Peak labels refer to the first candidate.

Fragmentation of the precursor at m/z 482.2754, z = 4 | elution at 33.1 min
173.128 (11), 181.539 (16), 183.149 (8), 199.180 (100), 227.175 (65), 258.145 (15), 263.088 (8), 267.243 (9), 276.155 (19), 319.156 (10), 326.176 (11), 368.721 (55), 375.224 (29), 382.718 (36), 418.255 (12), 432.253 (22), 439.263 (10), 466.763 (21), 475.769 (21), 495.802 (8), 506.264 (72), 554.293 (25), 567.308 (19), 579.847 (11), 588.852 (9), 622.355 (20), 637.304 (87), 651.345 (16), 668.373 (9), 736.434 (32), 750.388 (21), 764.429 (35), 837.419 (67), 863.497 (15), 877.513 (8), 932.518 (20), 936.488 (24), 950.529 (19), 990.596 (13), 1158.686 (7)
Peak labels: 276.155 = y2, 375.224 = y3, 506.264 = y4, 637.304 = y5, 319.156 = y5^2, 750.388 = y6, 837.419 = y7, 936.488 = y8, 567.308 = y15^3, 227.175 = b2, 877.513 = b8, 439.263 = b8^2, 990.596 = b9, 495.802 = b9^2, 588.852 = b11^2, 258.145 = y2-H2O, 1158.686 = b11-H2O, 579.847 = b11-H2O^2, 199.180 = a2, 263.088 = int MM, 554.293 = int PNKVD, 651.345 = int PNKVDP
Proposed sequence: ILPNKVDPLVSLMMVEK
Match probability: 99%
Modified residues: none | Calculated mass: 1925.0730 Da | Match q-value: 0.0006 | Protein: 26S proteasome regulatory subunit 8 (PSMC5, P62195) | Protein positions: 126-142 | Species: Homo sapiens | Measured neutral mass: 1925.072 Da | Residues whose order the peaks leave open: P3-P8, E16-K17

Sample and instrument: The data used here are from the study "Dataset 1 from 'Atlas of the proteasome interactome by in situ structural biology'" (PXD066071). Source organism: Homo sapiens. Recorded for this sample: treatment: in situ SDA crosslinking with UV; fraction: SEC fraction 6. Proteins were digested with trypsin. The spectra were recorded on Orbitrap Eclipse.